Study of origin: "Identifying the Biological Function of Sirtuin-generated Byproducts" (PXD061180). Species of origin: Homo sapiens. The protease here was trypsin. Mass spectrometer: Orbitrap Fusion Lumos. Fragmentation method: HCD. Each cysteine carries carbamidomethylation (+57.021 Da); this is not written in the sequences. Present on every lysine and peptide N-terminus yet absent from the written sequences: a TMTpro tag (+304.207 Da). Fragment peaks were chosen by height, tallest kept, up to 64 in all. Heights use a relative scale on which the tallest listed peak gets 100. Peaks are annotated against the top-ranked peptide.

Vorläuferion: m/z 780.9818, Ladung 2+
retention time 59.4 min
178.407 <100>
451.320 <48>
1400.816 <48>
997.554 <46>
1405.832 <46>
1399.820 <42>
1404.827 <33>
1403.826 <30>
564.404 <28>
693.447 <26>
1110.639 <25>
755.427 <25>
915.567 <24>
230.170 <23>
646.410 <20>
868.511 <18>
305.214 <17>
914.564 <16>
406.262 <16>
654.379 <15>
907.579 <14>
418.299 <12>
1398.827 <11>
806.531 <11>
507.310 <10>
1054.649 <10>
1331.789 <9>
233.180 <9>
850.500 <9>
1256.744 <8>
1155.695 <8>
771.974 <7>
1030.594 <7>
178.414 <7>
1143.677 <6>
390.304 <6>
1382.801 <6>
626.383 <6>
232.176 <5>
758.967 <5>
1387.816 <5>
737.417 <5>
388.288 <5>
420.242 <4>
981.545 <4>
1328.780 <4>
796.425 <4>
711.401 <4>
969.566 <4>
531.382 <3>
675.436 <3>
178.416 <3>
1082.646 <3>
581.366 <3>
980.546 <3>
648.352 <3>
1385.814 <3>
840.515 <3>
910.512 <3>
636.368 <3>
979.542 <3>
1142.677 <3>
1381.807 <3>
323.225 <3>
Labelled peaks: 451.32 [y1] | 564.40 [y2] | 693.45 [y3] | 806.53 [y4] | 907.58 [y5] | 1054.65 [y6] | 1155.70 [y7] | 406.26 [b1] | 507.31 [b2] | 654.38 [b3] | 755.43 [b4] | 868.51 [b5] | 997.55 [b6] | 1110.64 [b7] | 675.44 [y3-H2O] | 636.37 [b3-H2O] | 737.42 [b4-H2O] | 850.50 [b5-H2O] | 979.54 [b6-H2O] | 626.38 [a3] | 840.52 [a5] | 1082.65 [a7] | 771.97 [precursor-H2O++] | 305.21 [tag ion] | 980.55 [b6-H2O 13C]
Rank 1: TTFTIEIK - 99%
Theoretical neutral mass: 1559.9420 Da
Cleavages seen: 7 of 7
Precursor neutral mass: 1559.949 Da
Residues whose order the peaks leave open: none